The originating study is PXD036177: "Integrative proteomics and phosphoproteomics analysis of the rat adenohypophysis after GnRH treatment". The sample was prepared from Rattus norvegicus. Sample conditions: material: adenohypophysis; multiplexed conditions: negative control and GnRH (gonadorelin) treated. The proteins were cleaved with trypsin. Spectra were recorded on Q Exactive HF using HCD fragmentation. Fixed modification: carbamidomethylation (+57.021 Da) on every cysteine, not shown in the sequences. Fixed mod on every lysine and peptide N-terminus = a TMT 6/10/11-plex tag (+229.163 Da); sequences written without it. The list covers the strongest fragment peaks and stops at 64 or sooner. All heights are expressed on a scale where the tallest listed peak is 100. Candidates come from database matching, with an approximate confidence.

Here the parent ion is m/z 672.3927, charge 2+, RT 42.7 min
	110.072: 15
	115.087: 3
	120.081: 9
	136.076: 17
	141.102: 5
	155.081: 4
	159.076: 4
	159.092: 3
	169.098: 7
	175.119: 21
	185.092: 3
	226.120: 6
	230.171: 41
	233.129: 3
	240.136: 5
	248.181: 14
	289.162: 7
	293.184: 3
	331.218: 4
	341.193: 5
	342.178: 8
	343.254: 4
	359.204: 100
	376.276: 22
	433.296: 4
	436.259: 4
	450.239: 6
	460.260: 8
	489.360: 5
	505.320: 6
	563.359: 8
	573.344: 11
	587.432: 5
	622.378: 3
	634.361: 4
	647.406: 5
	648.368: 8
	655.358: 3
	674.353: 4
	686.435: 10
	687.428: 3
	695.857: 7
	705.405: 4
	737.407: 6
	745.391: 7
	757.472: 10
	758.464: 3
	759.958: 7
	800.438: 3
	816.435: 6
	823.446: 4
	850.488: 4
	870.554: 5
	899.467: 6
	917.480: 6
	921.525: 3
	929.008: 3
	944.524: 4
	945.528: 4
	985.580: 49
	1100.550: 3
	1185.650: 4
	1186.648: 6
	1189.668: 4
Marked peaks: 175.119 -> y1, 359.204 -> y3, 331.218 -> b1, 460.260 -> b2, 573.344 -> b3, 686.435 -> b4, 757.472 -> b5, 870.554 -> b6, 985.580 -> b7, 341.193 -> y3-H2O, 342.178 -> y3-NH3, 185.092 -> internal PS, 230.171 -> tag ion
Call: TELLALDPSR - 0.99
Calculated monoisotopic mass: 1342.7659 Da
Error: +3.7 ppm
Matched intensity: 48%
Backbone bonds with an ion: 8 of 9
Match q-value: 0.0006
Protein: Alkaline phosphatase, tissue-nonspecific isozyme (Alpl, P08289)
Taxon: Rattus norvegicus
Measured neutral mass: 1342.771 Da
Order not shown by the fragments: P8-S9